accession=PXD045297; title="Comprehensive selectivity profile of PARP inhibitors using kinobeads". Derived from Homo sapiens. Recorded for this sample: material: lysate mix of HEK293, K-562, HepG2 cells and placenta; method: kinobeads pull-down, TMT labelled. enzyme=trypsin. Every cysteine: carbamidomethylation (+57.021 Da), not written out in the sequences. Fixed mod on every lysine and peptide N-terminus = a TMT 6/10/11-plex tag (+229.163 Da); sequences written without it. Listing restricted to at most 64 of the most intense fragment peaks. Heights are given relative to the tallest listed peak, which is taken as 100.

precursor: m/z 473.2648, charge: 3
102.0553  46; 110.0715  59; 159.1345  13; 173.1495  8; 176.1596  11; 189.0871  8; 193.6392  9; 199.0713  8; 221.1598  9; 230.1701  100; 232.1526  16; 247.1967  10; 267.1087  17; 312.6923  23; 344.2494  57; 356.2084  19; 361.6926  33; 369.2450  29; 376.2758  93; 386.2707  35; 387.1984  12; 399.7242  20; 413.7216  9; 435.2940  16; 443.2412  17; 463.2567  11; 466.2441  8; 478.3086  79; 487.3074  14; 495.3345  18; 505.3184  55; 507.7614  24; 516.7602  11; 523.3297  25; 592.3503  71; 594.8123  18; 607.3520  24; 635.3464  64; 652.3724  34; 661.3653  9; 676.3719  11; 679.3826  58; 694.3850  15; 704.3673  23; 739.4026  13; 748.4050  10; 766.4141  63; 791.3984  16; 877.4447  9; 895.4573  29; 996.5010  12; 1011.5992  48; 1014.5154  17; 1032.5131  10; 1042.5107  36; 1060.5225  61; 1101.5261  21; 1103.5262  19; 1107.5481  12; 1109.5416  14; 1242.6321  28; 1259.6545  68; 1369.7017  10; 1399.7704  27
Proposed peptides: {"RHESSSEK": "confident, 99%"}
PTMs: only the fixed ones
Monoisotopic mass: 1416.7727 Da
Mass error: -0.1 ppm
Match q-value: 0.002
Organism: Homo sapiens
Precursor neutral mass: 1416.773 Da
Fragment matches: 102.06 is imm(E), 110.07 is imm(H), 193.64 is b1(2+), 230.17 is cleaved tag, 267.11 is HE internal, 361.69 is b4-17(2+), 376.28 is y1, 386.27 is b1, 413.72 is b5(2+), 487.31 is y2-18, 495.33 is a2, 505.32 is y2, 507.76 is y7-18(2+), 516.76 is y7(2+), 523.33 is b2, 592.35 is y3, 635.35 is b3-17, 652.37 is b3, 661.37 is y4-18, 679.38 is y4, 739.40 is b4, 748.41 is y5-18, 766.41 is y5, 877.44 is y6-18, 895.46 is y6, 1014.52 is a7, 1032.51 is y7, 1042.51 is b7